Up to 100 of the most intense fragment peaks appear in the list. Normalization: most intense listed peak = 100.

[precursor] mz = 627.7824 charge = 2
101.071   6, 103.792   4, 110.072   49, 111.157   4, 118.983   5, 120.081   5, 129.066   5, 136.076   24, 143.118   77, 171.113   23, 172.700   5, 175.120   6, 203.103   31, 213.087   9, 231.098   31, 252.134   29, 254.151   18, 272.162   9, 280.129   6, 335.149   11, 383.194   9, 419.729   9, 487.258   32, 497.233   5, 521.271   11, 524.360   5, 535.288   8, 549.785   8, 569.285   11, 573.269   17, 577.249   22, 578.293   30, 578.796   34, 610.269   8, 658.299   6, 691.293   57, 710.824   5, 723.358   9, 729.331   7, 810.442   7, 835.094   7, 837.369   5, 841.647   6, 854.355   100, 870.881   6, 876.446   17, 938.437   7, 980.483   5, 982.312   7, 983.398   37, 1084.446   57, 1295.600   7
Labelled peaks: 175.120 y1+, 335.149 y2+, 577.249 y4+, 691.293 y5+, 854.355 y6+, 983.398 y7+, 1084.446 y8+, 171.113 b2+, 272.162 b3+, 254.151 b3-H2O+, 383.194 b4-H2O+, 143.118 a2+, 203.103 TE-CO internal, 213.087 TE-H2O internal, 231.098 TE internal, 101.071 imm Q, 136.076 imm Y
Peptide matches: {"GITEYNNQC(cam)R": 0.99}
PTMs: carbamidomethylation on C9
Monoisotopic mass: 1253.5459 Da
Explained intensity: 57%
Source protein: Isoleucine--tRNA ligase, cytoplasmic (IARS1, P41252)
Location: 112-121
Precursor neutral mass: 1253.550 Da
Stretches of unproven order: G1-I2, N7-Q8

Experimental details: The sample under study is from Homo sapiens. Sample conditions: extract: diGly (K-epsilon-GG) ubiquitin remnant enrichment; method: triplex SILAC (light/medium/heavy), basic reversed-phase fractionation, Q Exactive; silac mix: light DMSO, medium lenalidomide 1 uM, heavy lenalidomide 10 uM; fraction: 3. MS/MS fragmentation: HCD.